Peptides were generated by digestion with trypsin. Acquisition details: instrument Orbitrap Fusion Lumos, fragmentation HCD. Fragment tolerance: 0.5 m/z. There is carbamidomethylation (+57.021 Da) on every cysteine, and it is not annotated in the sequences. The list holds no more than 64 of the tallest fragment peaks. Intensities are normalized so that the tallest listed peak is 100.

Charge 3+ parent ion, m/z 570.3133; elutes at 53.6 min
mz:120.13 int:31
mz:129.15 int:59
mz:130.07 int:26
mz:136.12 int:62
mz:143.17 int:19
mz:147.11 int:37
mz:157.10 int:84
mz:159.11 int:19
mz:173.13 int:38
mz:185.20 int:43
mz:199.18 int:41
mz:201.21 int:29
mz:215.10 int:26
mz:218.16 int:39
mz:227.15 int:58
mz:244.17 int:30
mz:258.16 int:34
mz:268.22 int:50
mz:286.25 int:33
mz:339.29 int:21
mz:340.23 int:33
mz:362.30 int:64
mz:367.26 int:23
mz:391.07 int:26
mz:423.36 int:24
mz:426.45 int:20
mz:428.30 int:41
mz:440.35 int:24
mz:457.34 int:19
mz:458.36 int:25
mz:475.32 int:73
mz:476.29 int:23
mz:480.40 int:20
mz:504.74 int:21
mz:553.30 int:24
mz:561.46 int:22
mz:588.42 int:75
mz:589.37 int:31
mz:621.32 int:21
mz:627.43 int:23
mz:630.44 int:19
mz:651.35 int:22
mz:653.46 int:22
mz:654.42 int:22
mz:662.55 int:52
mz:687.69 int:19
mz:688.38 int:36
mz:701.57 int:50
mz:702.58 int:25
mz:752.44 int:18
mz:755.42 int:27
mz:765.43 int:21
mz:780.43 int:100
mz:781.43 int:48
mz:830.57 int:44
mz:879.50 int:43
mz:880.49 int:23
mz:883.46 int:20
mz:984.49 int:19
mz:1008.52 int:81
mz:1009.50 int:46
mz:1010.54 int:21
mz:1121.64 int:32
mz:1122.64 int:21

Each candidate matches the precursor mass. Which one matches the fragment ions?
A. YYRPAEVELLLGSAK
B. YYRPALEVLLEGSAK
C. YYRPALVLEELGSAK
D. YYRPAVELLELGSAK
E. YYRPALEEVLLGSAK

Choose A, YYRPAEVELLLGSAK.

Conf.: 99%
Ions assigned:
y1-H2O: 129.15
immonium Y: 136.12
y1: 147.11
y2-NH3: 201.21
y2: 218.16
y4: 362.30
b6++: 391.07
b7++: 440.35
y5-H2O: 457.34
y5-NH3: 458.36
y5: 475.32
y5 isotope: 476.29
b8++: 504.74
b9++: 561.46
y6: 588.42
y6 isotope: 589.37
b5: 651.35
y7: 701.57
y7 isotope: 702.58
a6: 752.44
b6: 780.43
b6 isotope: 781.43
y8: 830.57
b7: 879.50
b7 isotope: 880.49
b8: 1008.52
b8 isotope: 1009.50
b9: 1121.64
b9 isotope: 1122.64